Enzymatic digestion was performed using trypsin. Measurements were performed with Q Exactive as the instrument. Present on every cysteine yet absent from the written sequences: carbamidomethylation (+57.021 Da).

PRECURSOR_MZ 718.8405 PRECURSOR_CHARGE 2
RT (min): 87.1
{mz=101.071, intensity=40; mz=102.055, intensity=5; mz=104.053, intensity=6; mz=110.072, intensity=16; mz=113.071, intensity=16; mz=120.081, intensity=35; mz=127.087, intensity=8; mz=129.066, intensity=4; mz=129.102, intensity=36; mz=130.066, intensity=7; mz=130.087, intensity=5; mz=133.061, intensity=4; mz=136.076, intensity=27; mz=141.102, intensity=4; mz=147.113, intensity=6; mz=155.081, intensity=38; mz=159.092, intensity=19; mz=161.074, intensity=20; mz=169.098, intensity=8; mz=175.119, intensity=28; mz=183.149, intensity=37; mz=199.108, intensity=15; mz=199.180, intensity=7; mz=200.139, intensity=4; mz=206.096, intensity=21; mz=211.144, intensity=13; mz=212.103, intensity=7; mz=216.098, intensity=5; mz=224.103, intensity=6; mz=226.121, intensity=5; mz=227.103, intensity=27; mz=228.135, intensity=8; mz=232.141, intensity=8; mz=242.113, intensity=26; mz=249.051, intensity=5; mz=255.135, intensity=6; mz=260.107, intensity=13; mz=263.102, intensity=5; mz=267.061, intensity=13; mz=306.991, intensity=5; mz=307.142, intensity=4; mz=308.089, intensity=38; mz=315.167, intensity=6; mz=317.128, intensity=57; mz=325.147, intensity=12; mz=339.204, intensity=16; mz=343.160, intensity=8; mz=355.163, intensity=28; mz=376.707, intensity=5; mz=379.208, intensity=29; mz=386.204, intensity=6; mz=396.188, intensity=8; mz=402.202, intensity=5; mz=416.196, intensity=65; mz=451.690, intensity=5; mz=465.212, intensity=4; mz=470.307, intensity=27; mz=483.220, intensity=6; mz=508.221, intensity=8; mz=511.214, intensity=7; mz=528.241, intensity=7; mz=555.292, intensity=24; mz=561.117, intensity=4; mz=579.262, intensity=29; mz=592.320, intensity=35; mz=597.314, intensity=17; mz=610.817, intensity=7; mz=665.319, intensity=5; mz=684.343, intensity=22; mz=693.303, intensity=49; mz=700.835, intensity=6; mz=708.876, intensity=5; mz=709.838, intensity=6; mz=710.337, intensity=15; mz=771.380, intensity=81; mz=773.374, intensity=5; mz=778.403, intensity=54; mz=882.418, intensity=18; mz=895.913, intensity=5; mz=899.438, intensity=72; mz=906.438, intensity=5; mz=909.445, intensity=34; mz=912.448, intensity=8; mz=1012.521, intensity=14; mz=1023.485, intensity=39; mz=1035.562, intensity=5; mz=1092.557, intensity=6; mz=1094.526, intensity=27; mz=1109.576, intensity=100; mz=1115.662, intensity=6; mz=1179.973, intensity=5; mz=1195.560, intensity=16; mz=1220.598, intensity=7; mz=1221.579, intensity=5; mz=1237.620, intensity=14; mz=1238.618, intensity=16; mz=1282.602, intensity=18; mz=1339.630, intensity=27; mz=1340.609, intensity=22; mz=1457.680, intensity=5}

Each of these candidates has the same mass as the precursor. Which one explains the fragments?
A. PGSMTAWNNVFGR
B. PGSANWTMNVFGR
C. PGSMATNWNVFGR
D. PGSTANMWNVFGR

D, sequence PGSTANMWNVFGR. Matched b and y ions per candidate: 9 for A, 9 for B, 10 for C and 15 for D.

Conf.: very strong
Annotated peaks: y1 at 175.119; y2 at 232.141; y3 at 379.208; y5 at 592.320; y6 at 778.403; y7 at 909.445; y8 at 1023.485; y9 at 1094.526; y10 at 1195.560; y11 at 1282.602; y12 at 1339.630; b2 at 155.081; b3 at 242.113; b4 at 343.160; b6 at 528.241; b3-H2O at 224.103; b4-H2O at 325.147; b5-H2O at 396.188; b6-NH3 at 511.214; a2 at 127.087; a4 at 315.167; prec-H2O++ at 709.838; prec-NH3++ at 710.337; int(ANM) at 317.128; immonium M at 104.053; immonium F at 120.081; immonium W at 159.092